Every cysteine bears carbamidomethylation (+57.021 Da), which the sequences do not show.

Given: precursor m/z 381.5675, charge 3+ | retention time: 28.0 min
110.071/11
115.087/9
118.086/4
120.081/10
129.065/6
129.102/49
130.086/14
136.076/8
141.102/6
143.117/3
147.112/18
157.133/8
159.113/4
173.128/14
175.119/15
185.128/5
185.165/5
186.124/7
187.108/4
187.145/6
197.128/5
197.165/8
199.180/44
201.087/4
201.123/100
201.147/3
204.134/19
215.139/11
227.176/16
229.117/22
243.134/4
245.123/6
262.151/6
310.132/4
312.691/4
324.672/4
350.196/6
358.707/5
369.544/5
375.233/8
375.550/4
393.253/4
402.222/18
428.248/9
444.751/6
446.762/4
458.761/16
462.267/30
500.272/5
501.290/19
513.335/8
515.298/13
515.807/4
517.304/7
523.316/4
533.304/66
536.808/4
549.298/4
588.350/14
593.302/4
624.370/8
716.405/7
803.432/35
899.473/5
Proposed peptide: ILLSQAVRDK, 0.99
PTMs: none
Formula: C50H91N15O15
Precursor error: -1.1 ppm
Share of listed intensity explained: 33%
Bonds covered: 7 of 9
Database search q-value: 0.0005
Neutral mass: 1141.681 Da
Assignments: 129.10 is y1-H2O, 130.09 is y1-NH3, 147.11 is y1, 199.18 is a2, 227.18 is b2, 350.20 is y6-NH3²⁺, 358.71 is y6²⁺, 402.22 is y7²⁺, 458.76 is y8²⁺, 515.30 is y9²⁺, 517.30 is y4, 588.35 is y5, 716.41 is y6, 803.43 is y7

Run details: Species listed for the study: Homo sapiens and Mus musculus. The sample: strain: C57BL/6; material: cerebellum; genotype: Sacs knockout; extract: whole tissue lysate (8 M urea); method: Orbitrap Exploris 480. Digestion was done with trypsin. Peptides were fragmented with HCD.